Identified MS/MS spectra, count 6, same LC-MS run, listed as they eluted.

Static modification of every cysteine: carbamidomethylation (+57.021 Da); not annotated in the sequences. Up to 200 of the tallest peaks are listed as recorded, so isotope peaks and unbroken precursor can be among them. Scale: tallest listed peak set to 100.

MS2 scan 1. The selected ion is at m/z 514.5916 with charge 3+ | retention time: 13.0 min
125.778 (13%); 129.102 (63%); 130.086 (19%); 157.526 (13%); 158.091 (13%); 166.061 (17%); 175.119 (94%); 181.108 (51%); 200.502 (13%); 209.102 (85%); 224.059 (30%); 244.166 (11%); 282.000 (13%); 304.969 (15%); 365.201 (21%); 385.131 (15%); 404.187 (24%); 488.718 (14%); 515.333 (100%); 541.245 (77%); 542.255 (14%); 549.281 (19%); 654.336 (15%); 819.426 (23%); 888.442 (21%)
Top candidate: AHRPSPQNLHNDR (very high, 99%)
Mods: none
Formula: C63H100N26O20
Share of listed intensity explained: 53%
Annotated peaks: {"158.091": "y1-NH3", "175.119": "y1", "181.108": "a2", "209.102": "b2", "365.201": "b3", "404.187": "y3", "541.245": "y4", "549.281": "b5", "654.336": "y5", "888.442": "b8"}

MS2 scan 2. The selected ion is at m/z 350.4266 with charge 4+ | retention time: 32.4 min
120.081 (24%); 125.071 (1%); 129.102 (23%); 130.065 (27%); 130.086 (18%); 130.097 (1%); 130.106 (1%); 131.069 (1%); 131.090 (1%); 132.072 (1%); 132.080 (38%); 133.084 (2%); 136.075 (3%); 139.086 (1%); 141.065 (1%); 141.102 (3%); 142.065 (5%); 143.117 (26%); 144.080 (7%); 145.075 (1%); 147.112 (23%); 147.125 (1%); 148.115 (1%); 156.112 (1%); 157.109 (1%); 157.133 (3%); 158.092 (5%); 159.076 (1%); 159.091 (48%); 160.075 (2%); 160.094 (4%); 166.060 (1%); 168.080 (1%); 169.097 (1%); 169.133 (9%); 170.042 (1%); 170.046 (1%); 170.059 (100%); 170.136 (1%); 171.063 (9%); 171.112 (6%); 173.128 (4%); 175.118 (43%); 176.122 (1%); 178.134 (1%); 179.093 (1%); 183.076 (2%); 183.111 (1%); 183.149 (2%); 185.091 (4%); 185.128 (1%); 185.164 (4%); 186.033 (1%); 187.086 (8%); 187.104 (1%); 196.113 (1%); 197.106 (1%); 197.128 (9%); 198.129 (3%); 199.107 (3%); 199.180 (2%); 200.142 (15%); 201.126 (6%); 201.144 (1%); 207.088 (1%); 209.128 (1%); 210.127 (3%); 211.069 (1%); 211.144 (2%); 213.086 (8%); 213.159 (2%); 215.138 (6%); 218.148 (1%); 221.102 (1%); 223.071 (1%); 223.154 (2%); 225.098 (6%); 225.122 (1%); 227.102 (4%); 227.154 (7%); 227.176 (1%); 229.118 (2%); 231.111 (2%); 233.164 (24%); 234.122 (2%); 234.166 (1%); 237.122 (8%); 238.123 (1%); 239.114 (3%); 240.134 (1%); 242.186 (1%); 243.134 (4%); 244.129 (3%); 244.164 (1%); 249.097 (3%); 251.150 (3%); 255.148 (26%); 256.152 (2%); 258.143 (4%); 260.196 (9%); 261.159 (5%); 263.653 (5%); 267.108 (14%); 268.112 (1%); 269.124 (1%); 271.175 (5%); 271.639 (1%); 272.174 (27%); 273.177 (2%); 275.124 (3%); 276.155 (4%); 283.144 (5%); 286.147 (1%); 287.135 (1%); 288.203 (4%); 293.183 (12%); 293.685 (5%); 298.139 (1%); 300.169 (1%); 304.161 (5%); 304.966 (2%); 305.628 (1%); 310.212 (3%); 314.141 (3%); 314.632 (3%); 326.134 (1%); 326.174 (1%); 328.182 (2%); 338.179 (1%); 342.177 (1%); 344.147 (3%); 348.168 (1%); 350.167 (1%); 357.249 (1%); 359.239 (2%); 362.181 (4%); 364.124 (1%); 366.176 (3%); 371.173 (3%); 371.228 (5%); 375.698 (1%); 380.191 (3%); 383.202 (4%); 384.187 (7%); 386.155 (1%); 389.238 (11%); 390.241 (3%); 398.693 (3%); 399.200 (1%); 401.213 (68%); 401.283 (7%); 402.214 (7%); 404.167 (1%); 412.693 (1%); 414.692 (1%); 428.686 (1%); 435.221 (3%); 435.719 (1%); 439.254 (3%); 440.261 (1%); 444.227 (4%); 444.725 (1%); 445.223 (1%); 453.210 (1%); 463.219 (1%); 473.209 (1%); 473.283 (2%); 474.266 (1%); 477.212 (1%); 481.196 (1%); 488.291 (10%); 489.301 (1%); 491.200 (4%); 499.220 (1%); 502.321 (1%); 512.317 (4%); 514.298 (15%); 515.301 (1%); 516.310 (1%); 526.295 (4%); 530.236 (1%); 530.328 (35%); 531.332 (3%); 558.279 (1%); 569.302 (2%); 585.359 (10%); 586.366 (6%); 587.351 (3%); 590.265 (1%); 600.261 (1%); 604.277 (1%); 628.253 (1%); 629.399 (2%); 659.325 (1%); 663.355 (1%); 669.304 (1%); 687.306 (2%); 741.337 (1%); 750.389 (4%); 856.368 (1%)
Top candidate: WPDLHSHHELK (high, 90%)
Mods: none
Formula: C64H91N19O17
Share of listed intensity explained: 16%
Annotated peaks: {"129.102": "y1-H2O", "130.086": "y1-NH3", "147.112": "y1", "148.115": "y1 isotope", "159.091": "immonium W", "160.094": "immonium W isotope", "242.186": "y2-H2O", "260.196": "y2", "263.653": "y4++", "371.173": "a3", "371.228": "y3-H2O", "375.698": "y6++", "389.238": "y3", "390.241": "y3 isotope", "435.221": "y7-H2O++", "435.719": "y7-H2O++ isotope", "444.227": "y7++", "444.725": "y7++ isotope", "445.223": "y7++ 2nd isotope", "526.295": "y4", "558.279": "y9++", "663.355": "y5", "750.389": "y6"}

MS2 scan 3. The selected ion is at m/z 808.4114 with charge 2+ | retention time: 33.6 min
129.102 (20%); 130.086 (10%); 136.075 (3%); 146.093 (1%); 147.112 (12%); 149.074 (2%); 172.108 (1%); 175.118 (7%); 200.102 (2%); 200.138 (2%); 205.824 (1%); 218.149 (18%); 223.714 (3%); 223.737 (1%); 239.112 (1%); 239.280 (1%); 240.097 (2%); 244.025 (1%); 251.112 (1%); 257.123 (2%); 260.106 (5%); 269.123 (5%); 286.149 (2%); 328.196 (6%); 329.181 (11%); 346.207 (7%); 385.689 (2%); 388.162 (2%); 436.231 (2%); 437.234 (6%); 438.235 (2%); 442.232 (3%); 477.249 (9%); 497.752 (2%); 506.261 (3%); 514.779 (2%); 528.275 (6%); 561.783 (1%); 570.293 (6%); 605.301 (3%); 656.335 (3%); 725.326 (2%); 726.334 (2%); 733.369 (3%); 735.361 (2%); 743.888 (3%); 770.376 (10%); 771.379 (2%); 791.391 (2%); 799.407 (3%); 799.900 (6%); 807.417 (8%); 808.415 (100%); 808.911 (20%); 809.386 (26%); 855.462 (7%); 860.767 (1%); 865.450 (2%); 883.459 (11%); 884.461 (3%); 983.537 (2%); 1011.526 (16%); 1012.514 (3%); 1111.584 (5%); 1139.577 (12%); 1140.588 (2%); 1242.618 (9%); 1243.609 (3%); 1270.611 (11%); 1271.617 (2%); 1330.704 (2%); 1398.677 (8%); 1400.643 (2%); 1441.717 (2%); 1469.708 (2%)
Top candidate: ERLEQNLQQMQAK (very high, 99%)
Mods: none
Formula: C66H114N22O23S
Share of listed intensity explained: 81%
Annotated peaks: {"129.102": "y1-H2O", "130.086": "y1-NH3", "147.112": "y1", "172.108": "QA-CO internal", "200.102": "QA internal", "200.138": "y2-H2O", "218.149": "y2", "257.123": "QQ internal", "260.106": "QM internal", "269.123": "b2-NH3", "286.149": "b2", "328.196": "y3-H2O", "329.181": "y3-NH3", "346.207": "y3", "385.689": "b6++", "388.162": "QQM internal", "442.232": "b7++", "477.249": "y4", "497.752": "b8-NH3++", "506.261": "b8++", "528.275": "b4", "561.783": "b9-NH3++", "570.293": "b9++", "605.301": "y5", "656.335": "b5", "733.369": "y6", "735.361": "b12++", "743.888": "y12++", "770.376": "b6", "771.379": "b6 isotope", "799.407": "prec-H2O++", "799.900": "prec-NH3++", "808.415": "prec++", "808.911": "prec++ isotope", "855.462": "a7", "865.450": "b7-H2O", "883.459": "b7", "884.461": "b7 isotope", "1011.526": "b8", "1111.584": "a9", "1139.577": "b9", "1140.588": "b9 isotope", "1242.618": "a10", "1270.611": "b10", "1271.617": "b10 isotope", "1398.677": "b11", "1441.717": "a12", "1469.708": "b12"}

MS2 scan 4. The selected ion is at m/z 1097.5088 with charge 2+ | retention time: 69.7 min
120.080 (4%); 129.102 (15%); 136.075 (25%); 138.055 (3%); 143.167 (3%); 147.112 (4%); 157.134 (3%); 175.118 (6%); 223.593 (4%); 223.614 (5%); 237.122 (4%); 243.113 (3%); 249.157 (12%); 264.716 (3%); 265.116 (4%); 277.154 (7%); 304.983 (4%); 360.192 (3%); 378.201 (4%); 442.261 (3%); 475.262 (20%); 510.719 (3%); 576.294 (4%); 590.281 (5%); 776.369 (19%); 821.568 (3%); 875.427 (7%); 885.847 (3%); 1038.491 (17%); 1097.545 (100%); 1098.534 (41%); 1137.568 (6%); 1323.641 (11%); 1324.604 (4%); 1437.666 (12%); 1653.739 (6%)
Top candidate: IYTYSENGEVYVWDVNSR (high, 90%)
Mods: none
Formula: C99H140N24O33
Share of listed intensity explained: 44%
Annotated peaks: {"136.075": "immonium Y", "175.118": "y1", "237.122": "YT-CO internal", "249.157": "a2", "265.116": "YT internal", "277.154": "b2", "360.192": "b3-H2O", "378.201": "b3", "475.262": "y4", "590.281": "y5", "776.369": "y6", "875.427": "y7", "1038.491": "y8", "1137.568": "y9", "1323.641": "y11", "1437.666": "y12", "1653.739": "y14"}

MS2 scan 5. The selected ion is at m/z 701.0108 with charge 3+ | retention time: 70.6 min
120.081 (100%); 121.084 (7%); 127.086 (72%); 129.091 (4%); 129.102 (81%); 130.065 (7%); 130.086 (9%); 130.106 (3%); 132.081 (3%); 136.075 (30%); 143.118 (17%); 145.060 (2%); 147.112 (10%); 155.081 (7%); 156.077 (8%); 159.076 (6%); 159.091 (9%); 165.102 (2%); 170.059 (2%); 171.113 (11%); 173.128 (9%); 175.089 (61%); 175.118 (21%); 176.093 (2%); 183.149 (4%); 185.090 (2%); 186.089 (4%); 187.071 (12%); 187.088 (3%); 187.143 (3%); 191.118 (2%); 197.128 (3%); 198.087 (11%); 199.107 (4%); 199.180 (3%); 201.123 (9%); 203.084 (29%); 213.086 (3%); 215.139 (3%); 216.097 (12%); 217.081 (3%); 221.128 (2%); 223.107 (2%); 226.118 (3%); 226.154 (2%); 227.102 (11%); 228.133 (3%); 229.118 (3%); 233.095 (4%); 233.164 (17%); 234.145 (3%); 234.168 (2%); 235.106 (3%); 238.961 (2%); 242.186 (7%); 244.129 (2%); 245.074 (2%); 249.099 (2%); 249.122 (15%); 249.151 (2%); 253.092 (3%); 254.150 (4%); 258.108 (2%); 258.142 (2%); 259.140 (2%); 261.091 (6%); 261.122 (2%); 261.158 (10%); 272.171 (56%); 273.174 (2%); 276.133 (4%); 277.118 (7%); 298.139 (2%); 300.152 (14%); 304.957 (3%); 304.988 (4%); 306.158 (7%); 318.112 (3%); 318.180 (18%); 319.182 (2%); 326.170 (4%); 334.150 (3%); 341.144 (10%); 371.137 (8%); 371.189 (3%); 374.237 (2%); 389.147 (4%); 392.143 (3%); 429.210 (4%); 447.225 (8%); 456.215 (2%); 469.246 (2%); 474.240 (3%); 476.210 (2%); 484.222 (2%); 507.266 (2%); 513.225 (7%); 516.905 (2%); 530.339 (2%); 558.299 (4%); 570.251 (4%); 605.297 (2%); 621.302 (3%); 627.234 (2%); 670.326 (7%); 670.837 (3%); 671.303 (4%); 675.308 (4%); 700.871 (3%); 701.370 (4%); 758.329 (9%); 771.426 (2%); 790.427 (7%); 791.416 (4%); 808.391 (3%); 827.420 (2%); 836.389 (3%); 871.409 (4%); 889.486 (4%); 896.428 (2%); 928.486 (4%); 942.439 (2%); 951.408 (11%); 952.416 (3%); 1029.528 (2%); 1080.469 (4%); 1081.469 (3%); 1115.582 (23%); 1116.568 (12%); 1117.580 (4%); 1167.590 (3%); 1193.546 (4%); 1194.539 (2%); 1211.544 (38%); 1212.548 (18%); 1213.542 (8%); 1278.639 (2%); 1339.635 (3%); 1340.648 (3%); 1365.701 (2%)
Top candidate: AMEGIFIKPGADLSTGHDEL (very high, 99%)
Mods: none
Formula: C92H145N23O31S
Share of listed intensity explained: 36%
Annotated peaks: {"120.081": "immonium F", "121.084": "immonium F isotope", "175.089": "a2", "176.093": "a2 isotope", "203.084": "b2", "226.118": "PGA internal", "300.152": "EGI internal", "318.112": "MEG internal", "318.180": "GIF internal", "319.182": "GIF internal isotope", "341.144": "PGAD internal", "371.137": "b4-H2O", "389.147": "b4", "447.225": "EGIF internal", "484.222": "b5-H2O", "513.225": "y4", "558.299": "b11++", "570.251": "y5", "670.326": "y13++", "671.303": "y6", "758.329": "y7", "871.409": "y8", "1115.582": "b11", "1193.546": "y12-H2O", "1194.539": "y12-H2O isotope", "1211.544": "y12", "1212.548": "y12 isotope", "1213.542": "y12 2nd isotope", "1339.635": "y13", "1340.648": "y13 isotope"}

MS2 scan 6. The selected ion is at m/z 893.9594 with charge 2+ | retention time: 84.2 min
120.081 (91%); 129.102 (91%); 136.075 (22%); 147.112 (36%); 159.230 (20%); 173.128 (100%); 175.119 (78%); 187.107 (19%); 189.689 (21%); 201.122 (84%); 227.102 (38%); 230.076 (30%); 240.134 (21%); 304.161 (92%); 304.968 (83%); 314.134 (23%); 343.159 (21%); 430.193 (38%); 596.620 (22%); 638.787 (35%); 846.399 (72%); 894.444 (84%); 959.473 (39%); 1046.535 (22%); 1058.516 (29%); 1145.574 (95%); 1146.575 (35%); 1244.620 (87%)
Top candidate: TVNDIVSVLLNAEDER (high, 90%)
Mods: none
Formula: C75H127N21O29
Share of listed intensity explained: 49%
Annotated peaks: {"173.128": "a2", "175.119": "y1", "187.107": "VS internal", "201.122": "b2", "230.076": "ND internal", "304.161": "y2", "343.159": "NDI internal", "430.193": "b4", "846.399": "y7", "959.473": "y8", "1145.574": "y10", "1146.575": "y10 isotope"}

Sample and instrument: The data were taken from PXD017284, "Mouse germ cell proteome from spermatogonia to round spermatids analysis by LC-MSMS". The sample originates from Mus musculus. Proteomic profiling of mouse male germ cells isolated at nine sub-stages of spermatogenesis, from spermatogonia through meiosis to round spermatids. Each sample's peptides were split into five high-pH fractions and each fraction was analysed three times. Sample conditions: material: male germ cells; fraction: fraction 2. Digestion enzyme: trypsin. Which instrument and fragmentation? Q Exactive HF and HCD.